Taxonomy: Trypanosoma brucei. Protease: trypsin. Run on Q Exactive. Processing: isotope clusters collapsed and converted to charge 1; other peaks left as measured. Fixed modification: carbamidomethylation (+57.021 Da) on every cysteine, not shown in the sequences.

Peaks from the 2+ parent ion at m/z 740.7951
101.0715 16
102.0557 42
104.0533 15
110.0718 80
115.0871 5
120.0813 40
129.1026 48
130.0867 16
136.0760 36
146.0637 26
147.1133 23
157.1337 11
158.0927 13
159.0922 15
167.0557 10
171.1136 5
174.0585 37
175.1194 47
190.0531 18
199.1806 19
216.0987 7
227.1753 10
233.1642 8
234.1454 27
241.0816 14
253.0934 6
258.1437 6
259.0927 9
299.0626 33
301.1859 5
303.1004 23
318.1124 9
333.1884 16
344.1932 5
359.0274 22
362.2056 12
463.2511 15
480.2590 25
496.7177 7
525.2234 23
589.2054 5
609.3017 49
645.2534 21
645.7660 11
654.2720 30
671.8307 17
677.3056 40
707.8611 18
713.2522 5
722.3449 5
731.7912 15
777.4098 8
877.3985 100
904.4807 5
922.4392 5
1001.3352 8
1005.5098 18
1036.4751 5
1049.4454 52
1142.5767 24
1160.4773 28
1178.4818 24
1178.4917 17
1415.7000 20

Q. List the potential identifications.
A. (+42.01)-MEEGDHMEFSAR, 99%

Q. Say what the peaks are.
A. immonium E 102.0557, immonium M 104.0533, immonium H 110.0718, immonium F 120.0813, a(1) 146.0637, y(1)-NH3 158.0927, b(1) 174.0585, y(1) 175.1194, int. EE-H2O 241.0816, int. DH 253.0934, int. EE 259.0927, b(2) 303.1004, y(3) 333.1884, y(4) 480.2590, y(8)^2 496.7177, y(9)^2 525.2234, y(5) 609.3017, y(11)^2 654.2720, precursor-H2O^2 731.7912, y(7) 877.3985, b(8) 1001.3352, y(9) 1049.4454, y(10)-H2O 1160.4773, y(10) 1178.4917

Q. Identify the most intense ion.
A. The signal at m/z 877.3985 is annotated y(7): the last 7 residues (HMEFSAR), charge 1+.

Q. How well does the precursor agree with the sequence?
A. The computed m/z is 740.7952; the error is therefore -0.1 ppm.

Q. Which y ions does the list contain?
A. y1, y3, y4, y5, y7, y8, y9, y10 and y11.

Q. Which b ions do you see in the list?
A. b1, b2 and b8.